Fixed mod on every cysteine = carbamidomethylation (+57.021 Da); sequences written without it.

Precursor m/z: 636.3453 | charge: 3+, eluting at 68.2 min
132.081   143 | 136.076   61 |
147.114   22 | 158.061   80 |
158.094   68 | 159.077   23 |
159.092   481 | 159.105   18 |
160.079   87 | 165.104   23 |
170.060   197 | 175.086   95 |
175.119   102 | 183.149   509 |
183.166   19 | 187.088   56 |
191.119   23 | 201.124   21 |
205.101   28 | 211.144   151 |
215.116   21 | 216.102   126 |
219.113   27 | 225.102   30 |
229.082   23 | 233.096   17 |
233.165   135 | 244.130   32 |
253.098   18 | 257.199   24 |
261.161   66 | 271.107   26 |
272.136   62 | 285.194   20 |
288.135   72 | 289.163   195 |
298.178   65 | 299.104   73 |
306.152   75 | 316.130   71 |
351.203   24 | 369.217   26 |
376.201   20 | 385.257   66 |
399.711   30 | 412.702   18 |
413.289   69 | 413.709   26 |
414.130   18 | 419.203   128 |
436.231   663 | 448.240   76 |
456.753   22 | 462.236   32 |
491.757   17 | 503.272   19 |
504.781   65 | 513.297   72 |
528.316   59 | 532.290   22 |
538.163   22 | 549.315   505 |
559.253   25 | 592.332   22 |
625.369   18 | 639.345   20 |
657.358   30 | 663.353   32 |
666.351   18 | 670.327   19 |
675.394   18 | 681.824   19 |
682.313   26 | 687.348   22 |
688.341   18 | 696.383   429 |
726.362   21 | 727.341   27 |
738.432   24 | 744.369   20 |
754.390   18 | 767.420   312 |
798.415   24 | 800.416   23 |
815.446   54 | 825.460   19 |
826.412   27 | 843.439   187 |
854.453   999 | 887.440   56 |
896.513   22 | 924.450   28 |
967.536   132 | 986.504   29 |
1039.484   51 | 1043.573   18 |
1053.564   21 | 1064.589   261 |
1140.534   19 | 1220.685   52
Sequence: WEDKKGVPISAFIFGGR
Confidence: confident
Modifications: none | Formula: C90H135N23O23 | Error: +2.1 ppm | Matched intensity: 73% | Backbone bonds with an ion: 13 of 16 | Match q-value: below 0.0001 | Protein match: phosphoenolpyruvate carboxykinase (GTP) (DPMN_174514, A0A9D4E6I1) | Location: 441-457 | Neutral mass: 1906.014 Da | Residues the ladder does not order: W1-E2, D3-K4
Explained peaks: y1-NH3 at 158.094, internal-SA at 159.077, imm(W) at 159.092, y1 at 175.119, internal-PI-CO at 183.149, internal-AF-CO at 191.119, internal-IS at 201.124, internal-PI at 211.144, y2-NH3 at 215.116, internal-AF at 219.113, internal-FI-CO at 233.165, internal-DK at 244.130, internal-KK at 257.199, internal-FI at 261.161, y3-NH3 at 272.136, internal-KGV at 285.194, a2 at 288.135, y3 at 289.163, internal-PIS at 298.178, b2 at 316.130, internal-KKGV at 413.289, b7-NH3++ at 413.709, y4-NH3 at 419.203, y4 at 436.231, b8-NH3++ at 462.236, y5-NH3 at 532.290, y5 at 549.315, b4 at 559.253, b5 at 687.348, y6 at 696.383, b6-H2O at 726.362, b6-NH3 at 727.341, b6 at 744.369, y7 at 767.420, a7 at 815.446, b7-NH3 at 826.412, b7 at 843.439, y8 at 854.453, y9 at 967.536, b9 at 1053.564, y10 at 1064.589, y12 at 1220.685

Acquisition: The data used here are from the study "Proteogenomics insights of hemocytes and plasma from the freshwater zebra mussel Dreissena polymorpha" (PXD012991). This sample is of Dreissena polymorpha origin. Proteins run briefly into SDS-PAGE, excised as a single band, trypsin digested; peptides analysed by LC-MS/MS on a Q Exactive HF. The digestion used trypsin.